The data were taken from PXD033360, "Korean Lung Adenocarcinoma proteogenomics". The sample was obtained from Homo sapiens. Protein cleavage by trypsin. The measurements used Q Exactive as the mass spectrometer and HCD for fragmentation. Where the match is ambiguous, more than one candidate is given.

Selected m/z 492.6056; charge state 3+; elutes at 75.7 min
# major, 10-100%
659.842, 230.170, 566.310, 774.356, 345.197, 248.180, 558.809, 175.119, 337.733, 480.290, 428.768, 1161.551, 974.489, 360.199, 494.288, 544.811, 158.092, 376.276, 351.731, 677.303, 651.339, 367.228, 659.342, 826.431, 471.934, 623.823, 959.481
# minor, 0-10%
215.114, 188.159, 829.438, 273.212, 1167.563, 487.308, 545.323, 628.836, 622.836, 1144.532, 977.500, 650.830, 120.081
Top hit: (tmt)-DK(tmt)PGMEQGR
P(correct): 0.99
Modified residues: a TMT 6/10/11-plex tag on the N-terminus and a TMT 6/10/11-plex tag on K2
Calculated mass: 1474.7968 Da
Error: -1.2 ppm
Backbone bonds with an ion: 8 of 8
Protein match: Fer-1-like protein 6 (FER1L6, Q2WGJ9)
Residues: 1559-1567
Precursor neutral mass: 1474.795 Da
Order not shown by the fragments: none
Interpreted peaks:
m/z 158.09: y1-NH3
m/z 175.12: y1
m/z 215.11: y2-NH3
m/z 230.17: intact tag
m/z 345.20: b1
m/z 351.73: b2^2
m/z 360.20: y3
m/z 428.77: b4^2
m/z 494.29: b5^2
m/z 558.81: b6^2
m/z 566.31: y8^2
m/z 622.84: b7^2
m/z 677.30: y6
m/z 774.36: y7